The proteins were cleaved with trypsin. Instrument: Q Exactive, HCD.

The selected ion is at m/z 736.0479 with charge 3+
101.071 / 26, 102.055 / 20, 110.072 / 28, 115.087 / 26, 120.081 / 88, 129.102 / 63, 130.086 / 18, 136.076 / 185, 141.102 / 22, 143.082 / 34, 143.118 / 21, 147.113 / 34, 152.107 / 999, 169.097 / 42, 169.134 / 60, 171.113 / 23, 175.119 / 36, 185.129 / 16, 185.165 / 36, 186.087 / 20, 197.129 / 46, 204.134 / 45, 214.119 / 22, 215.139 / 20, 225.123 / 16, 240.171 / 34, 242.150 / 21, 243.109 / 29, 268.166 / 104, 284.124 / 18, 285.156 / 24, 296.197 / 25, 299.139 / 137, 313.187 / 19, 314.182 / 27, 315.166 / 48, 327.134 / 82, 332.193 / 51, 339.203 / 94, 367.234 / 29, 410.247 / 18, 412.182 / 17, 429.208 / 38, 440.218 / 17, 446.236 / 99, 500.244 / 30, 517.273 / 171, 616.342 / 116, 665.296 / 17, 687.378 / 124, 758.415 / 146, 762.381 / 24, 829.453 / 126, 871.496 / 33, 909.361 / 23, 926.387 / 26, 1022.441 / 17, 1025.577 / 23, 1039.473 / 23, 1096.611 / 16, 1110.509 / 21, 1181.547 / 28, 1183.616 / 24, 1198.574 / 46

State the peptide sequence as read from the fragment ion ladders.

With m/z 736.0479 and charge 3+, the precursor has a neutral mass of 2205.122 Da.

y ladder from the C-terminus, baseline water + proton = 19.018:
y1 147.113: +128.095 = K
y2 204.134: +57.021 = G
y3 332.193: +128.059 = Q
y4 446.236: +114.043 = N
y5 517.273: +71.037 = A
y6 616.342: +99.069 = V
y7 687.378: +71.036 = A
y8 758.415: +71.037 = A
y9 829.453: +71.038 = A
y? 1025.577: +196.124 = a gap consistent with P + V
y? 1096.611: +71.034 = A
Remainder from the last y ion to MH+: 1109.52 = an unresolved gap

The b ladder begins at 1.007 (a proton) and is read from the N-terminus:
b2 327.134: +326.127 = perhaps Y + Y
b3 440.218: +113.084 = L/I
b? 926.387: +486.169 = an unresolved gap
b? 1039.473: +113.086 = L/I
b? 1110.509: +71.036 = A
b? 1181.547: +71.038 = A

That gives [326.127]L[486.169]LAA[196.124]AAAVANQGK; these steps do not settle the rest. Leu and Ile weigh the same, so both are written L.

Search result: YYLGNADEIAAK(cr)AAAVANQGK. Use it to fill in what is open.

- YY: calculated 326.127, observed 326.127
- GNADE: calculated 486.171, observed 486.169
- K(cr): calculated 196.121, observed 196.124
Calculated mass 2205.107 Da; observed 2205.122 Da.

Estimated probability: 90%
Interpreted peaks: 136.076 [imm. Y] | 517.273 [y5] | 758.415 [y8] | 299.139 [a2] | 829.453 [y9] | 687.378 [y7] | 616.342 [y6] | 268.166 [AK(cr) internal] | 446.236 [y4] | 339.203 [AAK(cr) internal] | 327.134 [b2] | 129.102 [y1-H2O] | 332.193 [y3] | 315.166 [y3-NH3] | 204.134 [y2] | 429.208 [y4-NH3] | 147.113 [y1] | 143.082 [AA internal] | 240.171 [AK(cr)-CO internal] | 500.244 [y5-NH3] | 243.109 [NQ internal] | 1181.547 [b11] | 314.182 [y3-H2O] | 115.087 [AA-CO internal] | 926.387 [b8] | 101.071 [imm. Q] | 285.156 [LGN internal] | 909.361 [b8-NH3] | 1025.577 [y10] | 1039.473 [b9] | 171.113 [LG internal] | 214.119 [AAA internal] | 242.150 [AAV internal] | 143.118 [LG-CO internal] | 1110.509 [b10] | 186.087 [NA internal] | 102.055 [imm. E] | 313.187 [AAAV internal] | 130.086 [y1-NH3] | 1022.441 [b9-NH3] | 440.218 [b3] | 665.296 [b6-NH3] | 185.129 [IA internal] | 1096.611 [y11]